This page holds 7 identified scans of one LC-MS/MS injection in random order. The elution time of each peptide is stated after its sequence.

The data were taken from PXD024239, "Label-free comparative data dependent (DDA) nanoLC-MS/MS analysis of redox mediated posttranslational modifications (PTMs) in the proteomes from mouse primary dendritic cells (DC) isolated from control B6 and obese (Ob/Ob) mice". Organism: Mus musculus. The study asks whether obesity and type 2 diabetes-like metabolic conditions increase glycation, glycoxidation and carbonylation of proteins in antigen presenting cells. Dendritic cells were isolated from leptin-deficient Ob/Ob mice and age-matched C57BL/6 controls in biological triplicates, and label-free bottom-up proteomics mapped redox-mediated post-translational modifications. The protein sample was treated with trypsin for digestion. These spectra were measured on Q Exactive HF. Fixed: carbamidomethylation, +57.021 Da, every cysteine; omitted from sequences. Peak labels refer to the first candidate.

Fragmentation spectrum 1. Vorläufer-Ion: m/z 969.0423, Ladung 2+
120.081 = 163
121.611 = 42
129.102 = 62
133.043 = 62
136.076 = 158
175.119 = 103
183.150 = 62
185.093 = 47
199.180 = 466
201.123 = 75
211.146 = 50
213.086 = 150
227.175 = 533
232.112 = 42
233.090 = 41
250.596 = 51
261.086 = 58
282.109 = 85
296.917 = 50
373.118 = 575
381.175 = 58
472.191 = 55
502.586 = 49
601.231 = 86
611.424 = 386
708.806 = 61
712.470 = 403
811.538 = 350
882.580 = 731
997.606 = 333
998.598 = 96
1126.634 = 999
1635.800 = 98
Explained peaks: 175.119 = y1 +R; 611.424 = y5; 712.470 = y6 +T; 811.538 = y7 +V; 882.580 = y8 +A; 997.606 = y9 +D; 1126.634 = y10 +E; 227.175 = b2 +LL; 199.180 = a2; 183.150 = int. LP-28; 185.093 = int. PD-28; 201.123 = int. VT; 211.146 = int. LP; 213.086 = int. PD; 373.118 = int. PDC; 601.231 = int. PDCVE; 133.043 = imm(C(cam))
Top candidate: LLLPDCVEDAVTPIILR
Posterior probability: 99%
tR = 75.9 min

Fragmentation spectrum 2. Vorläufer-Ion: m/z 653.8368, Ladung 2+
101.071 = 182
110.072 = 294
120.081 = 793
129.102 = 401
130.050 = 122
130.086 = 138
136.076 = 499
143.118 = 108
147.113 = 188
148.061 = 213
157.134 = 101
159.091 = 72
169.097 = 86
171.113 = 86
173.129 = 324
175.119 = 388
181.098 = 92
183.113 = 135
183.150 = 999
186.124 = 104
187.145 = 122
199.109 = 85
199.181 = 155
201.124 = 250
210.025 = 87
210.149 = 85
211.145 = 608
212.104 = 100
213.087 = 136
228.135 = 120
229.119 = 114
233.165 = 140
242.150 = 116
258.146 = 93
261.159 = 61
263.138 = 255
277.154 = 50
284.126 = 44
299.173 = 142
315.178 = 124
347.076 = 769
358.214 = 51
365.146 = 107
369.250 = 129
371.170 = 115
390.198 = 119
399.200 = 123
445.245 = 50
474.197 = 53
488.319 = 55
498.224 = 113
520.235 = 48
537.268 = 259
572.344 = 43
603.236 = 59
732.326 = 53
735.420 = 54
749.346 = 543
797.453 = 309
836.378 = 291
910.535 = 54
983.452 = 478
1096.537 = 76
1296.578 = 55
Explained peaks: 147.113 = y1 +K; 390.198 = y3 +NE; 537.268 = y4 +F; 749.346 = y6 +PD; 836.378 = y7 +S; 983.452 = y8 +F; 1096.537 = y9 +L; 211.145 = b2 +IP; 129.102 = y1-18; 130.086 = y1-17; 258.146 = y2-18; 520.235 = y4-17; 732.326 = y6-17; 183.150 = a2; 358.214 = int. PLF; 445.245 = int. PLFS; 474.197 = int. PDFN; 120.081 = imm(F)
Top candidate: IPLFSPDFNEK
Posterior probability: 99%
tR = 54.9 min

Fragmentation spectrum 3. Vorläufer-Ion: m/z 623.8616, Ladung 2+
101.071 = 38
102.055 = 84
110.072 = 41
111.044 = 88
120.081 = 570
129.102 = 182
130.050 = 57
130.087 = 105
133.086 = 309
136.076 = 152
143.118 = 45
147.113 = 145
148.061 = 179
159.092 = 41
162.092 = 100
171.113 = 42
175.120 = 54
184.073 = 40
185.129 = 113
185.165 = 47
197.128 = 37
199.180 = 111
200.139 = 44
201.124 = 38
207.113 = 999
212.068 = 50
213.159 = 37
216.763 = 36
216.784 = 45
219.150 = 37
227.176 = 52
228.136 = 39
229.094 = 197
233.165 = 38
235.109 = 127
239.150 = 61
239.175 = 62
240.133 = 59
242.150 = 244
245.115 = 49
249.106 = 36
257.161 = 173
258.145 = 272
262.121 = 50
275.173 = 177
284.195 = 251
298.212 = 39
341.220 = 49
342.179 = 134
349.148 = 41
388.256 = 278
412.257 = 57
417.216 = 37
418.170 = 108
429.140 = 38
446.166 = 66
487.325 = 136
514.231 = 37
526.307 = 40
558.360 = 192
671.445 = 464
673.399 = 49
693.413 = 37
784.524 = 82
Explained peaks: 147.113 = y1 +K; 275.173 = y2 +Q; 388.256 = y3 +L; 487.325 = y4 +V; 558.360 = y5 +A; 671.445 = y6 +L; 784.524 = y7 +I; 235.109 = b2 +SF; 349.148 = b3 +N; 129.102 = y1-18; 130.087 = y1-17; 257.161 = y2-18; 258.145 = y2-17; 446.166 = b4-17; 207.113 = a2; 143.118 = int. AV-28; 171.113 = int. AV; 185.129 = int. LA; 185.165 = int. VL-28; 199.180 = int. IL-28; 200.139 = int. NI-28; 213.159 = int. VL; 227.176 = int. IL; 228.136 = int. NI; 229.094 = int. NN; 242.150 = int. LQ; 262.121 = int. FN; 284.195 = int. LAV; 298.212 = int. ILA; 341.220 = int. NIL; 342.179 = int. NNI; 412.257 = int. NILA; 101.071 = imm(Q); 120.081 = imm(F)
Top candidate: SFNNILAVLQK
Posterior probability: 99%
tR = 64.7 min

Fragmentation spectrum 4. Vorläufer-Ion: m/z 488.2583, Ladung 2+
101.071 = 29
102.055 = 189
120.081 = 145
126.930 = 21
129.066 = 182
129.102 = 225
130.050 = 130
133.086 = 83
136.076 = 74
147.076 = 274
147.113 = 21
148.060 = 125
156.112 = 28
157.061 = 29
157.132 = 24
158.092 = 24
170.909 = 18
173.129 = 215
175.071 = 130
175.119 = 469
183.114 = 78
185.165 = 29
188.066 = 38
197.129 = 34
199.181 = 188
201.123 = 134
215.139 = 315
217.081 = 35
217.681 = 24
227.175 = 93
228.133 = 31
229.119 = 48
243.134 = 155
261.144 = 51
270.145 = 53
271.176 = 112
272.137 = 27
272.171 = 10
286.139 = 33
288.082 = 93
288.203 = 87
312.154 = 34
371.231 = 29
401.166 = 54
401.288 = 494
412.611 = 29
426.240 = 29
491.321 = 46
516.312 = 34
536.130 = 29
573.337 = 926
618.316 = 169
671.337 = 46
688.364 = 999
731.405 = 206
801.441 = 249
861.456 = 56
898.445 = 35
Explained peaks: 175.119 = y1 +R; 288.203 = y2 +I; 401.288 = y3 +I; 516.312 = y4 +D; 573.337 = y5 +G; 688.364 = y6 +D; 801.441 = y7 +L; 175.071 = b2 +SS; 158.092 = y1-17; 271.176 = y2-17; 671.337 = y6-17; 157.061 = b2-18; 270.145 = b3-18; 147.076 = a2; 173.129 = int. SL-28; 183.114 = int. SL-18; 199.181 = int. II-28; 201.123 = int. SL; 227.175 = int. II; 229.119 = int. LD; 286.139 = int. LDG; 288.082 = int. DGD; 401.166 = int. LDGD
Top candidate: SSLDGDIIR
Posterior probability: 99%
tR = 32.4 min

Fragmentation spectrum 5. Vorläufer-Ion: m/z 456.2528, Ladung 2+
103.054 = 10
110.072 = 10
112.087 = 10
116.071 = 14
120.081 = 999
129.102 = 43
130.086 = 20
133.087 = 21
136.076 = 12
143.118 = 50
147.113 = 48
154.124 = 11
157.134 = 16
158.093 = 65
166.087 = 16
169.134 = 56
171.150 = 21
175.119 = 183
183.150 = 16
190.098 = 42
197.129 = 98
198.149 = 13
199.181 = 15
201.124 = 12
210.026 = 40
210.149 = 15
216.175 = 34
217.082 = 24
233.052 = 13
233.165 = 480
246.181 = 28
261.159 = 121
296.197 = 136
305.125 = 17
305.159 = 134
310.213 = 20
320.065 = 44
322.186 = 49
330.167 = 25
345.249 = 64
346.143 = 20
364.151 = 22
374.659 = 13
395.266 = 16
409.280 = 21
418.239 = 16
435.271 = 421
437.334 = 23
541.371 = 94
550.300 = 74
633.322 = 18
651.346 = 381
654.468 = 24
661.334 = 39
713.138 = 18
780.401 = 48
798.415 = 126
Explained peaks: 175.119 = y1 +R; 322.186 = y2 +F; 435.271 = y3 +I; 550.300 = y4 +D; 651.346 = y5 +T; 798.415 = y6 +F; 261.159 = b2 +LF; 158.093 = y1-17; 305.159 = y2-17; 780.401 = y6-18; 233.165 = a2; 217.082 = int. TD; 330.167 = int. TDI; 364.151 = int. FTD; 112.087 = imm(R-17); 120.081 = imm(F)
Top candidate: LFTDIFR
Posterior probability: 99%
tR = 57.9 min

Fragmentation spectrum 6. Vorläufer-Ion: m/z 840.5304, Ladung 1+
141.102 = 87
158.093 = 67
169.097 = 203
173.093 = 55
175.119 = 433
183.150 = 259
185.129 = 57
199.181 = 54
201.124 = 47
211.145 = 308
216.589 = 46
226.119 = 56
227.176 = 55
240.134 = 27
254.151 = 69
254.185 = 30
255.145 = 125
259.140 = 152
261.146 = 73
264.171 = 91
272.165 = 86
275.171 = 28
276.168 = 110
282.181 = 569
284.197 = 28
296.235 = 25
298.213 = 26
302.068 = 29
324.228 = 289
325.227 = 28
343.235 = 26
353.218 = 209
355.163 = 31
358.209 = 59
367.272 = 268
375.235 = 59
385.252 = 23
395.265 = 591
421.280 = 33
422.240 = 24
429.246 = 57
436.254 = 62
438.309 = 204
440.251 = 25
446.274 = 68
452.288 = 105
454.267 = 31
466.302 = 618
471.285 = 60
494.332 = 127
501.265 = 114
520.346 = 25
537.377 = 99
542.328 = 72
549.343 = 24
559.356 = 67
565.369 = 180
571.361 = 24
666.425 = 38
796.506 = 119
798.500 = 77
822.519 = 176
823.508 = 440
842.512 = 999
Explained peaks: 175.119 = y1 +R; 276.168 = y2 +T; 375.235 = y3 +V; 446.274 = y4 +A; 559.356 = y5 +I; 169.097 = b2 +AP; 282.181 = b3 +I; 395.265 = b4 +I; 466.302 = b5 +A; 565.369 = b6 +V; 666.425 = b7 +T; 429.246 = y4-17; 542.328 = y5-17; 141.102 = a2; 254.185 = a3; 367.272 = a4; 438.309 = a5; 537.377 = a6; 822.519 = precursor-18; 823.508 = precursor-17; 183.150 = int. PI-28; 185.129 = int. IA; 199.181 = int. II-28; 201.124 = int. VT; 211.145 = int. PI; 227.176 = int. II; 284.197 = int. IAV; 298.213 = int. IIA; 324.228 = int. PII; 494.332 = int. PIIAV
Top candidate: APIIAVTR
Posterior probability: 99%
tR = 27.2 min

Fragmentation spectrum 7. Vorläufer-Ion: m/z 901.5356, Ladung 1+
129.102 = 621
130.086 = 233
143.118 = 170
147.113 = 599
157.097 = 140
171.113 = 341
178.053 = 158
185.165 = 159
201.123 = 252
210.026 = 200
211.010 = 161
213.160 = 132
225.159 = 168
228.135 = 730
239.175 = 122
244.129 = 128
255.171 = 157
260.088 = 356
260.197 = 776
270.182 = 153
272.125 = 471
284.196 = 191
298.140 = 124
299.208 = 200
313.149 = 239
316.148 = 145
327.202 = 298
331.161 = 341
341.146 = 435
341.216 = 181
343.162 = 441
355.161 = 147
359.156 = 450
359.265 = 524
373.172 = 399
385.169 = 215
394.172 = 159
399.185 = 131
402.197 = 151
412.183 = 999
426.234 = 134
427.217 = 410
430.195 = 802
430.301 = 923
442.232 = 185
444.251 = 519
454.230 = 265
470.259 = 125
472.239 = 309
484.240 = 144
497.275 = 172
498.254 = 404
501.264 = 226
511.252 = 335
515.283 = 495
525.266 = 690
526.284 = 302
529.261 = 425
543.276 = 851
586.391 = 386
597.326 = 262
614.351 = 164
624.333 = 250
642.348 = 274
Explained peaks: 147.113 = y1 +K; 260.197 = y2 +L; 359.265 = y3 +V; 430.301 = y4 +A; 586.391 = y6 +GV; 201.123 = b2 +LS; 316.148 = b3 +D; 373.172 = b4 +G; 472.239 = b5 +V; 543.276 = b6 +A; 642.348 = b7 +V; 129.102 = y1-18; 355.161 = b4-18; 454.230 = b5-18; 525.266 = b6-18; 624.333 = b7-18; 515.283 = a6; 614.351 = a7; 228.135 = int. GVA; 260.088 = int. SDG; 270.182 = int. VAV; 272.125 = int. DGV; 284.196 = int. AVL; 327.202 = int. GVAV; 343.162 = int. DGVA; 359.156 = int. SDGV
Top candidate: LSDGVAVLK
Posterior probability: 99%
tR = 30.3 min